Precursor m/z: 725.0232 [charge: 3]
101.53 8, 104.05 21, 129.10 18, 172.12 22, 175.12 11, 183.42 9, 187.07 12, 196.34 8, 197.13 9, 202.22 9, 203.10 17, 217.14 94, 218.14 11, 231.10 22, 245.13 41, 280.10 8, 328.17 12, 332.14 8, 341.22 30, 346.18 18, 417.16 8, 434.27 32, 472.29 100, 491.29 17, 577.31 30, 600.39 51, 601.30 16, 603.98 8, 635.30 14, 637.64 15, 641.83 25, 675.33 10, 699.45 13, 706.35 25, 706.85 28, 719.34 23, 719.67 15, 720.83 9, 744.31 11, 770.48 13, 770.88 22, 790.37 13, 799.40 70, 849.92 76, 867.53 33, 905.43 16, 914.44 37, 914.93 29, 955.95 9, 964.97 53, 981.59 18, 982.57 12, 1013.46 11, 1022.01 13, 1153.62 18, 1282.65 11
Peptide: MLTETGEEEGDNPAVKPVTR [near certain]
Modifications: none
Molecular formula: C90H149N25O35S
Monoisotopic mass: 2172.0369 Da
Explained intensity: 82%
Bond coverage: 15 of 19
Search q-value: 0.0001
Protein match: DNA-directed RNA polymerase subunit omega (rpoZ, A0A1M6BQE5)
Order taken from the database: M1-L2, G10-D11, P17-T19
Assigned peaks: {"175.12": "y1+", "472.29": "y4+", "600.39": "y5+", "699.45": "y6+", "770.48": "y7+", "867.53": "y8+", "434.27": "y8++", "981.59": "y9+", "491.29": "y9++", "1153.62": "y11+", "577.31": "y11++", "1282.65": "y12+", "641.83": "y12++", "706.35": "y13++", "770.88": "y14++", "799.40": "y15++", "849.92": "y16++", "914.44": "y17++", "964.97": "y18++", "245.13": "b2+", "346.18": "b3+", "341.22": "y6-H2O++", "790.37": "y15-H2O++", "905.43": "y17-H2O++", "955.95": "y18-H2O++", "328.17": "b3-H2O+", "744.31": "b7-H2O+", "217.14": "a2+", "719.34": "precursor-NH3+++", "187.07": "int(GE)", "197.13": "int(PV)", "203.10": "int(TE-CO)", "231.10": "int(TE)", "332.14": "int(TET)", "417.16": "int(ETGE)", "104.05": "imm. M", "218.14": "a2+ 13C", "706.85": "y13++ 13C"}

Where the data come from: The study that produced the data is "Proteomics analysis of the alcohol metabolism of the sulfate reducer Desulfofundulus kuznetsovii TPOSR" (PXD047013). In terms of species, the sample is from Desulfofundulus sp. TPOSR. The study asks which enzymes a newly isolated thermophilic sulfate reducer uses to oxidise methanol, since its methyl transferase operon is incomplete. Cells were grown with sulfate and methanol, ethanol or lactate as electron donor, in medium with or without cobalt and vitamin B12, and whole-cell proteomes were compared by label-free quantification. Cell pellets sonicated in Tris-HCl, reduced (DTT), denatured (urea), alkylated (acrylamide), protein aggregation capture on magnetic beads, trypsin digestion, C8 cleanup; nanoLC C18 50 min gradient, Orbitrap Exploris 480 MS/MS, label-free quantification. Conditions of this sample: strain: TPOSR (DSM 110707); genome: GCF_011393055.1; material: cells; treatment: lactate (20 mM) as electron donor; time: mid-exponential phase. Proteolytic enzyme: trypsin. Spectra were acquired by HCD fragmentation; the instrument was Orbitrap Exploris 480.